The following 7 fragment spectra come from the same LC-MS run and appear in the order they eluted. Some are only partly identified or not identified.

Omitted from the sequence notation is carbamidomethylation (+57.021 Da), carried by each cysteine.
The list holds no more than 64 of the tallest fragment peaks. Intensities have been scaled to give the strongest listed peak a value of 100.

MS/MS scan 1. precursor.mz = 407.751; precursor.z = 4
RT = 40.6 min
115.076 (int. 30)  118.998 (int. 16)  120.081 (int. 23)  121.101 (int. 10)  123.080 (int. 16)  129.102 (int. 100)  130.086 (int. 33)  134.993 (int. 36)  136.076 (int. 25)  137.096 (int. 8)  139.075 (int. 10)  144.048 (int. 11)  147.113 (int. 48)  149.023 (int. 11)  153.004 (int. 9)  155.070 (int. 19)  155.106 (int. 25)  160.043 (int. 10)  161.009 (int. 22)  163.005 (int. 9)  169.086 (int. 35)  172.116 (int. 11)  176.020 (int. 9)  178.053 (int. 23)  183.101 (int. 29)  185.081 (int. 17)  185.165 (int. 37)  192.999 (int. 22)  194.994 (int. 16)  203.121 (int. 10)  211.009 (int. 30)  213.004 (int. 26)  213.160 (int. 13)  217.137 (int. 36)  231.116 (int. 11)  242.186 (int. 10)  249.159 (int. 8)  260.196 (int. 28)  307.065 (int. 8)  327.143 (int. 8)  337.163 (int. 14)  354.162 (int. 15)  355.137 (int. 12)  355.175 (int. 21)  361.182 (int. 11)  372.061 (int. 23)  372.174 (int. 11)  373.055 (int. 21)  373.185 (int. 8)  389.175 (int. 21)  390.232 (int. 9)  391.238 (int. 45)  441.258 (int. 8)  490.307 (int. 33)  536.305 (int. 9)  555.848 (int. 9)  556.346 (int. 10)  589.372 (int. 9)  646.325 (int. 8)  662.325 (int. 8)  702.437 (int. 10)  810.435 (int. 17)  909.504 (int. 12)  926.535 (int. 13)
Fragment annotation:
147.113 y1 +K
260.196 y2 +I
391.238 y3 +M
490.307 y4 +V
589.372 y5 +V
213.160 b2 +IV
129.102 y1-18
130.086 y1-17
242.186 y2-18
185.165 a2
Sequence: IVKVDKELNVVMIK
Confidence in the match: fairly high
Mods: none | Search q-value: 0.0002

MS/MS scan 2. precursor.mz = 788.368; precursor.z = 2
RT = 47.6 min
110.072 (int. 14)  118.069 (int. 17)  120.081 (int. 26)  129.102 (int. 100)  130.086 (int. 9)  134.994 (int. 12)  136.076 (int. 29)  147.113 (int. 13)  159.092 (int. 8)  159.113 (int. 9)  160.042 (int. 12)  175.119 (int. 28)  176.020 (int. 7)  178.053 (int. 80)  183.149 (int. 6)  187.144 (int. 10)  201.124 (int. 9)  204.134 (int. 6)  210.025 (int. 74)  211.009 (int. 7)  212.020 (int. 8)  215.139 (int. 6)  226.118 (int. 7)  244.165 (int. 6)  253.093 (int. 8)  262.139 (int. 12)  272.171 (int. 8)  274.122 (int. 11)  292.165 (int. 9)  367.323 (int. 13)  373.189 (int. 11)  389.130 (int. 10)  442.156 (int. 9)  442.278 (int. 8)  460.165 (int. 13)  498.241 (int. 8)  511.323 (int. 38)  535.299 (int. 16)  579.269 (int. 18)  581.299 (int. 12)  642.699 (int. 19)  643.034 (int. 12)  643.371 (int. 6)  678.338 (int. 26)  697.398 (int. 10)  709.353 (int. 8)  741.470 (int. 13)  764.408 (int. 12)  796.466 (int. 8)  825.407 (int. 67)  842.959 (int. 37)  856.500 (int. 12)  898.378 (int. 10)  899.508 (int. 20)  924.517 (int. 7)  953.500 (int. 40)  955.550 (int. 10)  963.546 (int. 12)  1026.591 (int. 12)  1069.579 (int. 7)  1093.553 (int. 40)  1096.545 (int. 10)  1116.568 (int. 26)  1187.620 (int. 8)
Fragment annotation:
175.119 y1 +R
272.171 y2 +P
579.269 y4 +FC
678.338 y5 +V
825.407 y6 +F
953.500 y7 +K
1116.568 y8 +Y
389.130 b4
460.165 b5 +A
442.156 b5-18
120.081 immonium F
136.076 immonium Y
Sequence: SGEDAYKFVFCPR
Confidence in the match: high
Mods: only the fixed ones | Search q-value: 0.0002

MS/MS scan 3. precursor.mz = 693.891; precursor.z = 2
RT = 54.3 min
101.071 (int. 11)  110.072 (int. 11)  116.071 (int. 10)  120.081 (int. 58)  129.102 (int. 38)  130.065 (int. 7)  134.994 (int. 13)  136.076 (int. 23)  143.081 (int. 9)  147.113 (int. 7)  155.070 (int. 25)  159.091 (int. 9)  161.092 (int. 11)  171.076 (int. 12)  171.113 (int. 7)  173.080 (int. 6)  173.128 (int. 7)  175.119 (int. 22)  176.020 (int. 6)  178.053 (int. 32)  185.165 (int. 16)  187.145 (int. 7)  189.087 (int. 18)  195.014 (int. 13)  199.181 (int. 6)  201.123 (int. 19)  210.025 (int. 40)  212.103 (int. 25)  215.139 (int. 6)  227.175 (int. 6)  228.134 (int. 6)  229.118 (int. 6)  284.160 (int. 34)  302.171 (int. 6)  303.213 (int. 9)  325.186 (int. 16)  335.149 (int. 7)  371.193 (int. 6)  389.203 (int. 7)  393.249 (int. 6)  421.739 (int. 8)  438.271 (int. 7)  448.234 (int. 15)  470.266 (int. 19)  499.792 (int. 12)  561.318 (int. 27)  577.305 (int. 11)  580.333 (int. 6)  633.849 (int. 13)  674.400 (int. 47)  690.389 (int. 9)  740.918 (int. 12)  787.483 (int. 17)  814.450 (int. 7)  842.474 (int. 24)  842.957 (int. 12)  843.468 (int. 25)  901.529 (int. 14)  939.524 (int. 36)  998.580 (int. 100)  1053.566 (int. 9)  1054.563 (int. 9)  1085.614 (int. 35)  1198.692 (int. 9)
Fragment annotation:
175.119 y1 +R
335.149 y2 +C
448.234 y3 +L
561.318 y4 +I
674.400 y5 +I
787.483 y6 +I
901.529 y7 +N
998.580 y8 +P
499.792 y8(2+)
1085.614 y9 +S
1198.692 y10 +L
189.087 b2 +ST
302.171 b3 +L
389.203 b4 +S
171.076 b2-18
284.160 b3-18
371.193 b4-18
161.092 a2
325.186 internal PNI
438.271 internal PNII
Sequence: STLSPNIIILCR
Confidence in the match: high
Mods: only the fixed ones | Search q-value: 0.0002

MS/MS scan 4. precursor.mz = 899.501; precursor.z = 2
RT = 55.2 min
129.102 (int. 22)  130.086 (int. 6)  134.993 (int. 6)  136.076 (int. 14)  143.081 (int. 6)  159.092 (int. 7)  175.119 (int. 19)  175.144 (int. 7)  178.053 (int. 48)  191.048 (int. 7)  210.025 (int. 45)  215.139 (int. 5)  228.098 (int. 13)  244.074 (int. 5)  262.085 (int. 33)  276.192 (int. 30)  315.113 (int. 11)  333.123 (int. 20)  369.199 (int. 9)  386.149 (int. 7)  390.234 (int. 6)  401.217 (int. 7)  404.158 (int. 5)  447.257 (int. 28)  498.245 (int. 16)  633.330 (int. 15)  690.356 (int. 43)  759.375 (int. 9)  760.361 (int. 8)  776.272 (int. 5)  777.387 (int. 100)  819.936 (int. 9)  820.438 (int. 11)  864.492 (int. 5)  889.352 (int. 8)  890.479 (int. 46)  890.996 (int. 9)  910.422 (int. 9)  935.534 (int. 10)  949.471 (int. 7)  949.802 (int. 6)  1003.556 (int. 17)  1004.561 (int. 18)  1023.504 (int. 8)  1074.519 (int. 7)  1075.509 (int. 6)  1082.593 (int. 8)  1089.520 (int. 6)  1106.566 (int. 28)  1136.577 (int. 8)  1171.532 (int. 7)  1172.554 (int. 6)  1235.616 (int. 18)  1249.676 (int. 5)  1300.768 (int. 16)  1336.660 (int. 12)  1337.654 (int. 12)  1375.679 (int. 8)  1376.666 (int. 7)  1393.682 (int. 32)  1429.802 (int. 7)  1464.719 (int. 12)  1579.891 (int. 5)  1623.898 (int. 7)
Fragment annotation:
175.119 y1 +R
369.199 y3 +GH
498.245 y4 +E
1300.768 b12
1429.802 b13 +E
1623.898 b15 +GH
910.422 y8-17
1023.504 y9-17
1136.577 y10-17
1249.676 y11-17
401.217 b4-18
890.996 parent-17(2+)
Sequence: LGFTIILLTGRDEGHR
Confidence in the match: low

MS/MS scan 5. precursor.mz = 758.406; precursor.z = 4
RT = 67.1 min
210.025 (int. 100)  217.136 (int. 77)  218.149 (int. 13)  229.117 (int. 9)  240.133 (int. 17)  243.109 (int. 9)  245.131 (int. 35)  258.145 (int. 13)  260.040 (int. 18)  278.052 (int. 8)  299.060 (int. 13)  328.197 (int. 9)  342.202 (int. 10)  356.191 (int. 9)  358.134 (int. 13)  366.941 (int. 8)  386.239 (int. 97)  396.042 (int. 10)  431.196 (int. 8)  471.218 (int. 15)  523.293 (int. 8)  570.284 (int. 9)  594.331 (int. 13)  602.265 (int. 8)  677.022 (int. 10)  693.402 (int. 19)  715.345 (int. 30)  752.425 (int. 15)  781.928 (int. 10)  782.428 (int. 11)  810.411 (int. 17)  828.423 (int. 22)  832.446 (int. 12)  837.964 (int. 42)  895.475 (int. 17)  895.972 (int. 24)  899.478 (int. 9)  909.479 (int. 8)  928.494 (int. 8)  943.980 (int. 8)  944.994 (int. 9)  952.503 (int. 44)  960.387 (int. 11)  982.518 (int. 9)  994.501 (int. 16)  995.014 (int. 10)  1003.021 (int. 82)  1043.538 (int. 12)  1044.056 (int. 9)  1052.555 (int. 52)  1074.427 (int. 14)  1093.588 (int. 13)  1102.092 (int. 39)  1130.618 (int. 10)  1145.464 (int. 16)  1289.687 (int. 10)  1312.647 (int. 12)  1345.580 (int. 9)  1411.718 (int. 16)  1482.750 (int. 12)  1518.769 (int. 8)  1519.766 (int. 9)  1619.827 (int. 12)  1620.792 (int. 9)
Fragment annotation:
218.149 y2 +AK
386.239 y4 +PA
523.293 y5 +H
594.331 y6 +A
693.402 y7 +V
752.425 y14(2+)
837.964 y16(2+) +GN
895.475 y17(2+) +D
952.503 y18(2+) +N
1003.021 y19(2+) +T
1052.555 y20(2+) +V
1102.092 y21(2+) +V
245.131 b2 +ML
715.345 b8
828.423 b9 +I
943.980 y18-17(2+)
994.501 y19-17(2+)
1043.538 y20-18(2+)
1044.056 y20-17(2+)
1093.588 y21-17(2+)
810.411 b9-18
909.479 b10-18
982.518 b20-17(2+)
217.136 a2
229.117 internal LD
240.133 internal PAA
243.109 internal GNA
342.202 internal LLD
356.191 internal GNAI
358.134 internal DGNA
895.972 y17(2+) 13C
Sequence: MLLDAGGGIVVTNDGNAILRELDVAHPAAK
Confidence in the match: fairly high
Mods: none | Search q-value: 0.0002

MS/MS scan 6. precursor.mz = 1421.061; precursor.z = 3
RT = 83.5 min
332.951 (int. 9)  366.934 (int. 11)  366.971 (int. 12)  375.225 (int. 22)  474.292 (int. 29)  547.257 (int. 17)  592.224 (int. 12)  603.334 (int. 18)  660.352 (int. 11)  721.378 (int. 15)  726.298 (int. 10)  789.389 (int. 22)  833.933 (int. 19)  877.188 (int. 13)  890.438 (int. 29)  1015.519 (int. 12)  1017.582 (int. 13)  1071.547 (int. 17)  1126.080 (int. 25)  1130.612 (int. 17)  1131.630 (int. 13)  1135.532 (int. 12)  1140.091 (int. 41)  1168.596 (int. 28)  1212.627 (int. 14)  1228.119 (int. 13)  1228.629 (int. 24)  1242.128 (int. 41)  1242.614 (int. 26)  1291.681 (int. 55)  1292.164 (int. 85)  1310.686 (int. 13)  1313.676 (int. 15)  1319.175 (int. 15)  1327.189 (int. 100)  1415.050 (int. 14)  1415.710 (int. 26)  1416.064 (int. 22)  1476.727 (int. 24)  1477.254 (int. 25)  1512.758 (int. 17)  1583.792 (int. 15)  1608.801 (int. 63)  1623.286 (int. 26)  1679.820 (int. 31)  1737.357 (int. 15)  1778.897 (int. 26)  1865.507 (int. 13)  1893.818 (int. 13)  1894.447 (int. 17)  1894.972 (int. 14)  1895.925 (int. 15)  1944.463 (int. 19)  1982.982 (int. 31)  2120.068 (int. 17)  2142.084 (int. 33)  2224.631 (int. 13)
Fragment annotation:
375.225 y3 +VEK
474.292 y4 +V
603.334 y5 +E
1017.582 y9
1608.801 y14
1679.820 y15 +A
1778.897 y16 +V
1982.982 y18 +GF
2120.068 y19 +H
547.257 b4
660.352 b5 +I
789.389 b6 +E
890.438 b7 +T
1228.629 b11
721.378 b13(2+) +NV
1512.758 b14 +A
1583.792 b15 +A
2142.084 b20
1071.547 b20(2+)
1140.091 b21(2+) +H
1168.596 b22(2+) +G
1242.128 b23(2+) +F
1291.681 b24(2+) +V
1327.189 b25(2+) +A
1476.727 b28(2+) +PSD
1894.447 b35(2+)
833.933 b16-18(2+)
1415.050 parent-18(3+)
592.224 internal PSDYE
Sequence: FRQDIETPGLANVAATVMNLHGFVAPSDYETSLIEVVEK
Confidence in the match: high
Mods: none | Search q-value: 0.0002

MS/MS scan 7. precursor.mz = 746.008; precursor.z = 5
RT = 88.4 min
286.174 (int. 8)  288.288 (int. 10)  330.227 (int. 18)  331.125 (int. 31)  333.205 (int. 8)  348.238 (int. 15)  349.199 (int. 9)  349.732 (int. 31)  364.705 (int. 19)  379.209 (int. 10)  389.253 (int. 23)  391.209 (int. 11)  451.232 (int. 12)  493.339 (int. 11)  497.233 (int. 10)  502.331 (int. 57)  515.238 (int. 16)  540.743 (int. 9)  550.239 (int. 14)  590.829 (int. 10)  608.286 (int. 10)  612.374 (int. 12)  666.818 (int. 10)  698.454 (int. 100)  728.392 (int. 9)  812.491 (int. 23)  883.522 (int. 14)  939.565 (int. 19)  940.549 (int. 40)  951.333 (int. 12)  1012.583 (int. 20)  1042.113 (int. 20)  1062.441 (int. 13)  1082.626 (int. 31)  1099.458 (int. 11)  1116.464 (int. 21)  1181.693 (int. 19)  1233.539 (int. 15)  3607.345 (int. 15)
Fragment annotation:
389.253 y3 +ITR
502.331 y4 +L
698.454 y6 +PV
349.732 y6(2+)
812.491 y7 +N
883.522 y8 +A
940.549 y9 +G
1082.626 y11 +AA
1181.693 y12 +V
939.565 y19(2+)
331.125 b3 +TND
515.238 b5 +LA
1233.539 b13
497.233 b5-18
1116.464 b12-18
286.174 internal SVV
Sequence: TNDLAGDGTTTSVVLAQGFIAEGVKVVAAGANPVLITR
Confidence in the match: fairly high
Mods: none | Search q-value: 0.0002

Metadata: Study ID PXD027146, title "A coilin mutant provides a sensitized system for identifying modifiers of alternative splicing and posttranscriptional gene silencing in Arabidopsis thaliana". Sample origin: Arabidopsis thaliana. The sample: strain: Col-0; material: seedlings; time: 2 weeks old. Proteins were digested with trypsin. Instrument and fragmentation method: Q Exactive, HCD.